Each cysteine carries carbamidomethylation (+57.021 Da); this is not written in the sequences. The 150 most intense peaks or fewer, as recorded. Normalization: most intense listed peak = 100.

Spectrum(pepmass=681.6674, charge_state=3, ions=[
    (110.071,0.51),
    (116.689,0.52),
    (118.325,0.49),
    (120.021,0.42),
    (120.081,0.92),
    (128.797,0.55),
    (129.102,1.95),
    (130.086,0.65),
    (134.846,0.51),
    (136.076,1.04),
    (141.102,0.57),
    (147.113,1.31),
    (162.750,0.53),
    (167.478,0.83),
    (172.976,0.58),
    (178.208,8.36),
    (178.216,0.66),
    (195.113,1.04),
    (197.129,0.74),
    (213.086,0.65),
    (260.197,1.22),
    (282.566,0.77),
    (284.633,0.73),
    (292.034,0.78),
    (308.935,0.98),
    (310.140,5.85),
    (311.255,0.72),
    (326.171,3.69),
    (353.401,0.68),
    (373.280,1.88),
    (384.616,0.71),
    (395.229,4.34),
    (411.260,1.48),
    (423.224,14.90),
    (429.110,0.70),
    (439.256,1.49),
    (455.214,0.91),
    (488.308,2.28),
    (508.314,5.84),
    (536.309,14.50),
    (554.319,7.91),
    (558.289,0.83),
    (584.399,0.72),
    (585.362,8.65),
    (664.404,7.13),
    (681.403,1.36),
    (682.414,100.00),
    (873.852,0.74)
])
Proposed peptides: no confident match

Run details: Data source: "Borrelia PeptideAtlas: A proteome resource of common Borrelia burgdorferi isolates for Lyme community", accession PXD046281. organism=Borreliella burgdorferi. Sample details: run type: fraction series; strain: B31-5A4; extract: total proteome, high pH reversed-phase fractionation; fraction: fraction 2.